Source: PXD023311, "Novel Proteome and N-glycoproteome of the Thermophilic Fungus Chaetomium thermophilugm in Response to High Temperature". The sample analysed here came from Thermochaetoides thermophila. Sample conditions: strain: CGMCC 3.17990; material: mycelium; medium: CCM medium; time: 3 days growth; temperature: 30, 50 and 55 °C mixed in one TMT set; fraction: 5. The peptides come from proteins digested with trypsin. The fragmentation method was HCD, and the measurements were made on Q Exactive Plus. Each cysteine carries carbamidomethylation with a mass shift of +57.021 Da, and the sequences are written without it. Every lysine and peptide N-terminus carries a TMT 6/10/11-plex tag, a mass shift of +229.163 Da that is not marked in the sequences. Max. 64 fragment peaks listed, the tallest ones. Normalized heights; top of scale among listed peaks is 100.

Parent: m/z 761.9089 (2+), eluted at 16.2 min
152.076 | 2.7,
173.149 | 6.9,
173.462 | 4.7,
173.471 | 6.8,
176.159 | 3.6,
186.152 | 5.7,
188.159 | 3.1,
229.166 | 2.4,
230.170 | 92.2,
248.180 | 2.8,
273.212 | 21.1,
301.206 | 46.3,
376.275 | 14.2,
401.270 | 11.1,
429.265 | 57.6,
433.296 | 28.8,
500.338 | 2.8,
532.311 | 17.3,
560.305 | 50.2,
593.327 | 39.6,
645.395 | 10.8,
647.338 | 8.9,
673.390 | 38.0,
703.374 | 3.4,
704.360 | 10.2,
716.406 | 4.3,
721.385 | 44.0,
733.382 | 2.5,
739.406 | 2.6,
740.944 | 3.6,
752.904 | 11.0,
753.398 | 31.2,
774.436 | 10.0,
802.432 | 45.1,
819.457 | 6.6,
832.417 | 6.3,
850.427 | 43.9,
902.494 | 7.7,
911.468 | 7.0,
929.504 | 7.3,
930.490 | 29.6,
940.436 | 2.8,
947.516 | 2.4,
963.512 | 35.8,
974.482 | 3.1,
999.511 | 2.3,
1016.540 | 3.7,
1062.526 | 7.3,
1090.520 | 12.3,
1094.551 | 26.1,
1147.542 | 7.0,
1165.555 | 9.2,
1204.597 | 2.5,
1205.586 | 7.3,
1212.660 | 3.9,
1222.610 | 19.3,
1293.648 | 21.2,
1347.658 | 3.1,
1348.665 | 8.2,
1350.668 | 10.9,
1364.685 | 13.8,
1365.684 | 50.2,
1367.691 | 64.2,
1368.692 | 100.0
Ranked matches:
1) AQMLEQCGK (confidence 99%)
Chemical formula: C58[13C]8H113N15[15N]2O19S2
Calculated monoisotopic mass: 1521.8049 Da
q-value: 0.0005
Source protein: Tryptophan synthase (CTHT_0000630, G0RYU7)
Precursor neutral mass: 1521.803 Da
Ion assignments:
230.170 → cleaved tag
273.212 → a1
301.206 → b1
376.275 → y1
401.270 → a2
429.265 → b2
433.296 → y2
532.311 → a3
560.305 → b3
593.327 → y3
645.395 → a4
673.390 → b4
703.374 → y4-18
704.360 → y4-17
721.385 → y4
752.904 → precursor-18^2
753.398 → precursor-17^2
774.436 → a5
802.432 → b5
832.417 → y5-18
850.427 → y5
902.494 → a6
930.490 → b6
963.512 → y6
1062.526 → a7
1090.520 → b7
1094.551 → y7
1147.542 → b8
1204.597 → y8-18
1205.586 → y8-17
1222.610 → y8